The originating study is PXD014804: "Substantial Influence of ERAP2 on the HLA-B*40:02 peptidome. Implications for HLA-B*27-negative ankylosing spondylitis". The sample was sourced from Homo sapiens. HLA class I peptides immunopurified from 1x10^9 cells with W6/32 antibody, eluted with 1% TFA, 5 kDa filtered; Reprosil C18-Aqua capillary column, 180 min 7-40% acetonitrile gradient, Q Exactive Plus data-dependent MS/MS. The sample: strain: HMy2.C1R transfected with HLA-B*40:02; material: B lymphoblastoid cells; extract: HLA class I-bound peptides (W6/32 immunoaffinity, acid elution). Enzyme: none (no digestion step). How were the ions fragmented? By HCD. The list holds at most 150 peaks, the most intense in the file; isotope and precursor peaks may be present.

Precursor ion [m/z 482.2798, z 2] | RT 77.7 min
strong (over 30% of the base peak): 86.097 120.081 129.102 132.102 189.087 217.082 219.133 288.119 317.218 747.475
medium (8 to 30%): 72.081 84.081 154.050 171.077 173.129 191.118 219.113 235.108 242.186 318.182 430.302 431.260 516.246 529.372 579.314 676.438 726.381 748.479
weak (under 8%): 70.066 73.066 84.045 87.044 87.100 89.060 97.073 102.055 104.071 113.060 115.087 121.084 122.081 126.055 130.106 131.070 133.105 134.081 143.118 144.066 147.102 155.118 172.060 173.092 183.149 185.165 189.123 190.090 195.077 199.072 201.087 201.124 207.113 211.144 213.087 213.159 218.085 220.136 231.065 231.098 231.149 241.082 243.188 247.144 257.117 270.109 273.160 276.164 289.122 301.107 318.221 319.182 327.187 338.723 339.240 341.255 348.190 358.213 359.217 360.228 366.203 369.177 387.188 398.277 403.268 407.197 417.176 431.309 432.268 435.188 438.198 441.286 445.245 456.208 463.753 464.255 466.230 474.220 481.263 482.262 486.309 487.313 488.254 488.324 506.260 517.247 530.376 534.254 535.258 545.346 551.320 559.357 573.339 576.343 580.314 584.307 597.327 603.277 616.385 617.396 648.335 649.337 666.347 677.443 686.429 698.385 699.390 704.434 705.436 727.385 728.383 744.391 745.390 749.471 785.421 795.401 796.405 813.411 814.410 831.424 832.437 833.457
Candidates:
- SEAFVIKGL (confident)
Modified residues: none
Molecular formula: C45H74N10O13
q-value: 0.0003
Organism: Homo sapiens
Neutral mass: 962.545 Da
Residues the ladder does not order: S1-E2
Identified fragments: 132.102: y1 | 189.123: y2 | 317.218: y3 | 430.302: y4 | 529.372: y5 | 676.438: y6 | 338.723: y6 2+ | 747.475: y7 | 217.082: b2 | 288.119: b3 | 435.188: b4 | 534.254: b5 | 199.072: b2-H2O | 270.109: b3-H2O | 417.176: b4-H2O | 516.246: b5-H2O | 189.087: a2 | 506.260: a5 | 173.092: internal EA-CO | 185.165: internal VI-CO | 191.118: internal AF-CO | 201.087: internal EA | 213.159: internal VI | 219.113: internal AF | 242.186: internal IK | 247.144: internal FV | 318.182: internal AFV | 341.255: internal VIK | 360.228: internal FVI | 398.277: internal VIKG | 488.324: internal FVIK | 72.081: imm(V) | 84.045: imm(E-H2O) | 84.081: imm(K-NH3) | 86.097: imm(L/I) | 102.055: imm(E) | 120.081: imm(F) | 87.100: imm(L/I) isotope | 121.084: imm(F) isotope | 133.105: y1 isotope | 190.090: a2 isotope | 218.085: b2 isotope | 243.188: internal IK isotope | 289.122: b3 isotope | 318.221: y3 isotope | 319.182: internal AFV isotope | 431.309: y4 isotope | 517.247: b5-H2O isotope | 530.376: y5 isotope | 535.258: b5 isotope | 677.443: y6 isotope | 748.479: y7 isotope